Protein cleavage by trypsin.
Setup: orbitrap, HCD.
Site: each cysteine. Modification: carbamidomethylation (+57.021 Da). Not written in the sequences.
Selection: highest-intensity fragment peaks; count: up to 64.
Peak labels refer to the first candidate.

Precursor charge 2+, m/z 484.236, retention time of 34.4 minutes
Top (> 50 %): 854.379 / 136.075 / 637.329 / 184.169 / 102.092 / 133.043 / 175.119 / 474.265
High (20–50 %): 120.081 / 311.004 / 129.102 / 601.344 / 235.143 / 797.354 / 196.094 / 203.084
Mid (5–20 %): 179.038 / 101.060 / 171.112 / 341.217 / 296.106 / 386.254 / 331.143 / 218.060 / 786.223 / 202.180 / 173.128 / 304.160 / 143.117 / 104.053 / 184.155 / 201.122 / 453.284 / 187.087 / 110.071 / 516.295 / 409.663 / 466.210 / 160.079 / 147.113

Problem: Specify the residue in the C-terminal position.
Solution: R, arginine.

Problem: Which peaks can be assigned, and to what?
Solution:
imm(C(cam)) 133.043
imm(Y) 136.075
a(2)+ 143.117
b(2)+ 171.112
y(1)+ 175.119
internal GC 218.060
y(2)+ 304.160
b(3)+ 331.143
y(4)+ 474.265
y(5)+ 637.329
y(6)+ 797.354
y(7)+ 854.379

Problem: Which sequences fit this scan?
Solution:
* LGCYGIQ(deam)R: 0.99

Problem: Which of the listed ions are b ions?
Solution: b2 and b3.

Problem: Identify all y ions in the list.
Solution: y1, y2, y4, y5, y6 and y7.

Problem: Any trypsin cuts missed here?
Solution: None present.

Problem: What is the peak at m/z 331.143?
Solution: You are looking at b(3)+ at m/z 331.143, which corresponds to the first 3 residues (LGC), charge 1+.